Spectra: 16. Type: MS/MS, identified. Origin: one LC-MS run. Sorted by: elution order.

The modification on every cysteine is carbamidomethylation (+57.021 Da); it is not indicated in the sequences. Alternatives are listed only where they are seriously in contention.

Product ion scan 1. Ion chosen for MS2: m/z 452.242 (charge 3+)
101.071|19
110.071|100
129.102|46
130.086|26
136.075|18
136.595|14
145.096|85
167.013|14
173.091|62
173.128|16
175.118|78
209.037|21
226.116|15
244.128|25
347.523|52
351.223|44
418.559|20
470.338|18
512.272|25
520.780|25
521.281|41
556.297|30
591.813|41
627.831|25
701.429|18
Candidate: TAAAHSDSVAIRR 0.90
Modified residues: none; Calculated monoisotopic mass: 1353.7113 Da; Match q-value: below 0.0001
Matched peaks: y1 175.118, y6 701.429, y6++ 351.223, y9++ 520.780, y10++ 556.297, y11++ 591.813, y12+++ 418.559, b2 173.091, b3 244.128, y9-NH3++ 512.272, b3-H2O 226.116, a2 145.096, H immonium 110.071

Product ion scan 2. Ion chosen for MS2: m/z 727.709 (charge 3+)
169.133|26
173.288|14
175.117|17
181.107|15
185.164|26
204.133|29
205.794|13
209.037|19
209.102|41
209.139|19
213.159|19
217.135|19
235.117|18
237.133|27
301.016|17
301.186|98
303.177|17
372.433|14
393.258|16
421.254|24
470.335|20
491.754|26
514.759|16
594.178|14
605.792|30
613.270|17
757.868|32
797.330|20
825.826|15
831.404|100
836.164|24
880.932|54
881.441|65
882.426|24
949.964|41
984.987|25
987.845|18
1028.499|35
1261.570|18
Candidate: LVAHVFCAVRPPGHHAEAGR 0.90
Modified residues: only the fixed ones; Calculated monoisotopic mass: 2180.1174 Da; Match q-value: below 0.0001
Matched peaks: y1 175.117, y3 303.177, y10 1028.499, y10++ 514.759, y14++ 757.868, y15++ 831.404, y16++ 880.932, y18++ 984.987, b2 213.159, b4 421.254, a2 185.164, a4 393.258, y16++ M+1 881.441

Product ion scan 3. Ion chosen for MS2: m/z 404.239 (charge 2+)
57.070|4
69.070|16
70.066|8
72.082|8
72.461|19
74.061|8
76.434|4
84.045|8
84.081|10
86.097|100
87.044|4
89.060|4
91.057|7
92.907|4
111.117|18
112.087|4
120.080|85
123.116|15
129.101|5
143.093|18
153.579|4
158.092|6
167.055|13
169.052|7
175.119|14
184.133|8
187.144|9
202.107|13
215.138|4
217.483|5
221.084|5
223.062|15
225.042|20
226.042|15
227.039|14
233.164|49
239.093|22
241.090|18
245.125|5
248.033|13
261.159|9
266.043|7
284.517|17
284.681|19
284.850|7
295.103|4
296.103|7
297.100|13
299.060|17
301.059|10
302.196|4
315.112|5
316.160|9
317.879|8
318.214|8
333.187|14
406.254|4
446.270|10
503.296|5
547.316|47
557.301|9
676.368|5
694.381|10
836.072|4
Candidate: LFTIASR 0.99
Modified residues: none; Calculated monoisotopic mass: 806.4650 Da; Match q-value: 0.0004
Matched peaks: y1 175.119, y3 333.187, y4 446.270, y5 547.316, y6 694.381, b2 261.159, y1-NH3 158.092, y2-NH3 245.125, y3-NH3 316.160, y6-H2O 676.368, a2 233.164, TI-CO internal 187.144, TI internal 215.138, T immonium 74.061, L/I immonium 86.097, R-NH3 immonium 112.087, F immonium 120.080

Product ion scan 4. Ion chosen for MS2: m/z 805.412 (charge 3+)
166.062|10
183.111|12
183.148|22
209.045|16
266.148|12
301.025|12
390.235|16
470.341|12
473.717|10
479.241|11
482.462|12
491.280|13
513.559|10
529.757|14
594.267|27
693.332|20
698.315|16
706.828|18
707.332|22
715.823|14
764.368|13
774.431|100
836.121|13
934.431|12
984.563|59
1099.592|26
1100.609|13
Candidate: LNNHDVLHDEKDPLPSVTGSVK 0.90
Modified residues: none; Calculated monoisotopic mass: 2413.2238 Da; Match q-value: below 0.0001
Matched peaks: y4 390.235, y5 491.280, y8 774.431, y10 984.563, y11 1099.592, b4 479.241, b5 594.267, b6 693.332, b9++ 529.757, b12++ 715.823, b13++ 764.368, b12-H2O++ 706.828, b12-NH3++ 707.332

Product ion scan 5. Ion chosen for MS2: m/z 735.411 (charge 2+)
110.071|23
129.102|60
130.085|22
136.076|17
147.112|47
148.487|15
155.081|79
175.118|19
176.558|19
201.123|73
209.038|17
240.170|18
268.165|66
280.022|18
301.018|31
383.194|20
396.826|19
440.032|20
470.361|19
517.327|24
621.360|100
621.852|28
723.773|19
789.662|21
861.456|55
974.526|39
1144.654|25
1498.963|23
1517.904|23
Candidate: DLPGLLTQDKIEK 0.99
Modified residues: none; Calculated monoisotopic mass: 1468.8137 Da; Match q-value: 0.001
Matched peaks: y1 147.112, y4 517.327, y7 861.456, y10 1144.654, y11++ 621.360, b4 383.194, y1-H2O 129.102, y1-NH3 130.085, a2 201.123, LPG internal 268.165

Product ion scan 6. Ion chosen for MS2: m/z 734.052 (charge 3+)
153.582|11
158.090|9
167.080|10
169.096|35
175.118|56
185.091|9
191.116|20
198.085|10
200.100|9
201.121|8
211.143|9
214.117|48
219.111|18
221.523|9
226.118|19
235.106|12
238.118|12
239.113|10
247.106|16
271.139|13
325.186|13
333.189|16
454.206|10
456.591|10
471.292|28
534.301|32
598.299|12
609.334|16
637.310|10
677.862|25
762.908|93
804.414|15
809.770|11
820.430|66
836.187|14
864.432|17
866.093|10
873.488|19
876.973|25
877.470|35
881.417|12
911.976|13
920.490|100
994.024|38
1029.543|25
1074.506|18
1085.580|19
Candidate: AAAFSLDGLHSTRPIEYPVR 0.99
Modified residues: none; Calculated monoisotopic mass: 2199.1437 Da; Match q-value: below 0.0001
Matched peaks: y1 175.118, y4 534.301, y7 873.488, y10++ 609.334, y11++ 677.862, y13++ 762.908, y14++ 820.430, y15++ 876.973, y16++ 920.490, y17++ 994.024, y18++ 1029.543, b3 214.117, y1-NH3 158.090, y16-NH3++ 911.976, AF-CO internal 191.116, PI internal 211.143, AF internal 219.111, FS internal 235.106, y15++ M+1 877.470

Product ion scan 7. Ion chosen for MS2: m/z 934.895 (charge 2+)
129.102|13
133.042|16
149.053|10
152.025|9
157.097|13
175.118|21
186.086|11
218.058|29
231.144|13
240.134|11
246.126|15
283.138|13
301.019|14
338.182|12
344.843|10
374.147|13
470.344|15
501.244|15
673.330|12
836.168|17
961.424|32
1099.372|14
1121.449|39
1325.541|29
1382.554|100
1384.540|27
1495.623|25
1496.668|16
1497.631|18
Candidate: GVGCLGGFCGACATYYR 0.99
Modified residues: only the fixed ones; Calculated monoisotopic mass: 1867.7804 Da; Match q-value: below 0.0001
Matched peaks: y1 175.118, y2 338.182, y3 501.244, y5 673.330, y8 961.424, y9 1121.449, y11 1325.541, y12 1382.554, y13 1495.623, b2 157.097, b4 374.147, a2 129.102, GC internal 218.058, C(cam) immonium 133.042

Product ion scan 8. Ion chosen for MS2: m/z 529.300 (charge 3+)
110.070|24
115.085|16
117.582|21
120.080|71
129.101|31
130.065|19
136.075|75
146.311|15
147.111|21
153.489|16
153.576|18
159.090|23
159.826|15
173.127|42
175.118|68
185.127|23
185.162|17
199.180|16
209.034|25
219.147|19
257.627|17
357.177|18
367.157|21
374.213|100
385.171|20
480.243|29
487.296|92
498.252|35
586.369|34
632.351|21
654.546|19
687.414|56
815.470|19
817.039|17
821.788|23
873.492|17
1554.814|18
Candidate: ETATLLAAQTVLGAAR 0.90
Modified residues: none; Calculated monoisotopic mass: 1584.8835 Da; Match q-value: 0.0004
Matched peaks: y1 175.118, y4 374.213, y5 487.296, y6 586.369, y7 687.414, y8 815.470, b4-H2O 385.171, b5-H2O 498.252

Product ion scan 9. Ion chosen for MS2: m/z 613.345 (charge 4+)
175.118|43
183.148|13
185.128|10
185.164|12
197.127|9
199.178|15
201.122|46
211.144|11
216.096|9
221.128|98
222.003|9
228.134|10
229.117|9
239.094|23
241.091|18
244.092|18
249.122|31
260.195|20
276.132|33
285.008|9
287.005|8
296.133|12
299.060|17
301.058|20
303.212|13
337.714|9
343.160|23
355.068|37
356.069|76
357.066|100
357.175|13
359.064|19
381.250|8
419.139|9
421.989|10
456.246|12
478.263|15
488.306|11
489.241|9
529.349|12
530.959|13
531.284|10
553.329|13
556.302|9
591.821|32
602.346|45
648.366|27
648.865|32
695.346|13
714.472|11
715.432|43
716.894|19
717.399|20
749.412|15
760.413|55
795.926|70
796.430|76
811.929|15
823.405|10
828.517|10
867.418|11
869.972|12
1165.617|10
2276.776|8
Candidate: FQIAHKPVIAVSDTDLINEVLK 0.90
Modified residues: none; Calculated monoisotopic mass: 2449.3581 Da; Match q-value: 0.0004
Matched peaks: y2 260.195, y4 488.306, y5 602.346, y6 715.432, y7 828.517, b2 276.132, b10++ 553.329, b15++ 811.929

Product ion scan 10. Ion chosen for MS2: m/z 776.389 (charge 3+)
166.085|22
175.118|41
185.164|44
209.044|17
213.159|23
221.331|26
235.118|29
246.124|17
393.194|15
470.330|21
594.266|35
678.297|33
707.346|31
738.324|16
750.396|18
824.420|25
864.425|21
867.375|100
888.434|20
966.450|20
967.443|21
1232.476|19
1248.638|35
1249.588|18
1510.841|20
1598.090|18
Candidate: LVGDPHFSPLAGGLVCLTCASR 0.90
Modified residues: only the fixed ones; Calculated monoisotopic mass: 2326.1562 Da; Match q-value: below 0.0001
Matched peaks: y1 175.118, y5 594.266, y6 707.346, y7 867.375, y8 966.450, b2 213.159, b13 1248.638, a2 185.164, PH internal 235.118

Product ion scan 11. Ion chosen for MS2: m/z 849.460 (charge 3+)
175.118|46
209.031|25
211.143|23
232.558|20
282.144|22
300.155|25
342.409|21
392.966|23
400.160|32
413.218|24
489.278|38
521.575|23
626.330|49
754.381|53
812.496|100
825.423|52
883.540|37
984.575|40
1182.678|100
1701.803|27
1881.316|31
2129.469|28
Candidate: FHDLLQAPSIGGQPTTAPLLSVAGR 0.90
Modified residues: none; Calculated monoisotopic mass: 2545.3653 Da; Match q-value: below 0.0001
Matched peaks: y1 175.118, y5 489.278, y8 812.496, y9 883.540, y10 984.575, y12 1182.678, b3 400.160, b5 626.330, b6 754.381, b7 825.423, b7++ 413.218, PL internal 211.143, PTT-H2O internal 282.144, PTT internal 300.155

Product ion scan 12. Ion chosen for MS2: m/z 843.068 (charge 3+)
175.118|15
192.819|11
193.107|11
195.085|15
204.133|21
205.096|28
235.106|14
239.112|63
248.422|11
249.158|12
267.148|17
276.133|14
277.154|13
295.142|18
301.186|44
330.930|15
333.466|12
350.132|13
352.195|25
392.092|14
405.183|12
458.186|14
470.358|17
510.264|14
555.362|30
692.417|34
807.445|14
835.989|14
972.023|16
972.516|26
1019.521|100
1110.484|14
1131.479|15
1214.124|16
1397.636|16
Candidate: FGAEEAQLEASFDIPDDHPVLAR 0.90
Modified residues: none; Calculated monoisotopic mass: 2526.2027 Da; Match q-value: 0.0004
Matched peaks: y1 175.118, y5 555.362, y6 692.417, y7 807.445, y9 1019.521, y9++ 510.264, b2 205.096, b3 276.133, SFD internal 350.132, EEAQ internal 458.186

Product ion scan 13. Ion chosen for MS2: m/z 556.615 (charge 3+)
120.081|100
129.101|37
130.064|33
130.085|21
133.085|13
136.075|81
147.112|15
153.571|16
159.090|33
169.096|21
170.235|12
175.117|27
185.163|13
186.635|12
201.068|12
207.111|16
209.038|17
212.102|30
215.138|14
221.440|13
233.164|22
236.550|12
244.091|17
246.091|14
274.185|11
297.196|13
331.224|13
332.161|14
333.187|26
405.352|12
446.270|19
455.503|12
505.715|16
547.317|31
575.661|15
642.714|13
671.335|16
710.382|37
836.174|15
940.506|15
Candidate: GDAQVSTWLYTIASR 0.90
Modified residues: none; Calculated monoisotopic mass: 1666.8315 Da; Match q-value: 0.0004
Matched peaks: y1 175.117, y3 333.187, y4 446.270, y5 547.317, y6 710.382, b3 244.091, Y immonium 136.075, W immonium 159.090

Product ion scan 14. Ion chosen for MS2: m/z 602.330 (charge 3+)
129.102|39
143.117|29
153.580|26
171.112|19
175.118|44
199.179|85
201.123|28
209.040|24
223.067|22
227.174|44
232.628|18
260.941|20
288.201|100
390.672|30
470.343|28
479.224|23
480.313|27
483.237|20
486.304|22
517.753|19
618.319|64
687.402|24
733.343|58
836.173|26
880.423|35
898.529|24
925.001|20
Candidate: LLAVTVLTNFDSQDLR 0.90
Modified residues: none; Calculated monoisotopic mass: 1803.9731 Da; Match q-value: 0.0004
Matched peaks: y1 175.118, y2 288.201, y5 618.319, y6 733.343, b2 227.174, b5-H2O 480.313, a2 199.179, AV-CO internal 143.117, AV internal 171.112, VT internal 201.123

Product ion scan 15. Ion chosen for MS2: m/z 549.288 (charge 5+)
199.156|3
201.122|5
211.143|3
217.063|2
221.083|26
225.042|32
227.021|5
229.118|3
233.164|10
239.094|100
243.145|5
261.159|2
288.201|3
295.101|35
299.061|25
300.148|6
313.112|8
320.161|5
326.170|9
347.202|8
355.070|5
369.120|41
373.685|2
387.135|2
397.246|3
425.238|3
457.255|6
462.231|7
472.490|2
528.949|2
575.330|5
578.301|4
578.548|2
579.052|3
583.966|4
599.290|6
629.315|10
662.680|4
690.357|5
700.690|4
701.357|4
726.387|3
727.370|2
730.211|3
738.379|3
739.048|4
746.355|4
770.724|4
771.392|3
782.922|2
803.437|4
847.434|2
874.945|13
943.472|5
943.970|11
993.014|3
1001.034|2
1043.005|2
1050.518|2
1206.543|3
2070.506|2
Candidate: TAFIPLDVHGYMRPITALFHDATR 0.90
Modified residues: none; Calculated monoisotopic mass: 2741.4112 Da; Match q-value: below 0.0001
Matched peaks: y3 347.202, y4 462.231, y5 599.290, y5++ 300.148, y6 746.355, y6++ 373.685, y15++ 874.945, y16++ 943.472, y16+++ 629.315, y17++ 993.014, y18++ 1050.518, y18+++ 700.690, y19+++ 738.379, y20+++ 770.724, b3 320.161, b15-H2O++ 847.434, y16++ M+1 943.970

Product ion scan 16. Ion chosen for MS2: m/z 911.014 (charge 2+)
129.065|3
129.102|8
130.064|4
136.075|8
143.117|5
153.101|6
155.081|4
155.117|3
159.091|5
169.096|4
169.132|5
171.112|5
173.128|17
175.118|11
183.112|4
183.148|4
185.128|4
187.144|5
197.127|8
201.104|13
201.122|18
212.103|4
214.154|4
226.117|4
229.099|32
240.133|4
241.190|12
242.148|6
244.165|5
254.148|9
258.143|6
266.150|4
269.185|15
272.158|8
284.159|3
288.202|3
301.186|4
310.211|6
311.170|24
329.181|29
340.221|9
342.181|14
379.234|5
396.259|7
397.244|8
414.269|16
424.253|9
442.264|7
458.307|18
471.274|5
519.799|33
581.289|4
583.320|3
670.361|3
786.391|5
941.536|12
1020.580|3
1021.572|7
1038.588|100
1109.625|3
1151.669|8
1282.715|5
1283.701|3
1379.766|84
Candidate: SLAGLPMLPPLASDVLAR 0.99
Modified residues: none; Calculated monoisotopic mass: 1820.0230 Da; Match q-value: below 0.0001
Matched peaks: y1 175.118, y4 458.307, y9 941.536, y9++ 471.274, y10 1038.588, y10++ 519.799, y11 1151.669, y12 1282.715, y13 1379.766, b2 201.122, b3 272.158, b4 329.181, b5 442.264, b7 670.361, y10-H2O 1020.580, y10-NH3 1021.572, b2-H2O 183.112, b3-H2O 254.148, b4-H2O 311.170, b5-H2O 424.253, a2 173.128, a3 244.165, a4 301.186, a5 414.269, AG internal 129.065, GL-CO internal 143.117, GL internal 171.112, LA internal 185.128, PM-CO internal 201.104, PM internal 229.099, LAG internal 242.148, LPM internal 342.181, PPLA internal 379.234, PPLASD internal 581.289

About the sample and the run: The sample material stems from Nitrospira moscoviensis. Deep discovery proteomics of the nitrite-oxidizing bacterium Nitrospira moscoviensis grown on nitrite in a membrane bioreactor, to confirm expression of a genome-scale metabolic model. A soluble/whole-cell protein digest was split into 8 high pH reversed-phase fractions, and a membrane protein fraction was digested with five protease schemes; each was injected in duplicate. Sample details: run type: fraction series; strain: M-1; genome: NZ_CP011801.1; material: cells; medium: NOB mineral salts medium with nitrite; setting: membrane bioreactor, steady state; extract: soluble protein fraction, high pH reversed-phase fractionated; fraction: high pH fraction 8. Protease used: trypsin. The mass spectrometer used for acquisition was Q Exactive.